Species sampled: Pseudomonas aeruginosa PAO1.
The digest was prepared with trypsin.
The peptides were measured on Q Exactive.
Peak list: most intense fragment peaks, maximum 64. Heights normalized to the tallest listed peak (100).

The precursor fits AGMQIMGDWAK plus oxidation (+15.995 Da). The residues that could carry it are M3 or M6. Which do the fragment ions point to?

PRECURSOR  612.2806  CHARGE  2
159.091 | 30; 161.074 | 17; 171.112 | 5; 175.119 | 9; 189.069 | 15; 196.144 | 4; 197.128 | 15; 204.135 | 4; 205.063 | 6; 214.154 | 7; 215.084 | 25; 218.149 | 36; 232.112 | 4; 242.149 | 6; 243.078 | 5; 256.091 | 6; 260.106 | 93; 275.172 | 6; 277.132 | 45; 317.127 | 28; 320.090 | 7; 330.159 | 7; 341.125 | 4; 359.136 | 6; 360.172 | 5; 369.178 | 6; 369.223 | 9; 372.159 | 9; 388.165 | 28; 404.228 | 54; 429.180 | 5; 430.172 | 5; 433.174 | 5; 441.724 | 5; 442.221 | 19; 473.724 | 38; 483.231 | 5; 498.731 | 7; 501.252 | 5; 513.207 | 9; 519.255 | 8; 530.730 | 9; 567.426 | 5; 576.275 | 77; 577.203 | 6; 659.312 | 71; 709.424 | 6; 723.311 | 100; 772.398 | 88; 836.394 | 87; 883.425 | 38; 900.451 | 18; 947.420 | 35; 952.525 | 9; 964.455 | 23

M6 accounts for b3 at 260.106, y6 at 723.311 and y7 at 836.394, which M3 cannot do. The modification is on M6: AGMQIM[Oxidation]GDWAK.

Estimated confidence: 0.99
Peak assignments:
159.09 → Imm-W
161.07 → internal-GM-CO
189.07 → internal-GM
205.06 → internal-M[Oxidation]G
214.15 → internal-QI-CO
218.15 → y2
232.11 → a3
242.15 → internal-QI
260.11 → b3
317.13 → internal-GMQ
320.09 → internal-M[Oxidation]GD
359.14 → internal-GDW
360.17 → a4
388.17 → b4
404.23 → y3
430.17 → internal-GDWA
433.17 → internal-IM[Oxidation]GD
473.72 → y8-H2O++
501.25 → b5
519.26 → y4
576.28 → y5
659.31 → y6-CH4SO
723.31 → y6
772.40 → y7-CH4SO
836.39 → y7
900.45 → y8-CH4SO
947.42 → y8-NH3
964.46 → y8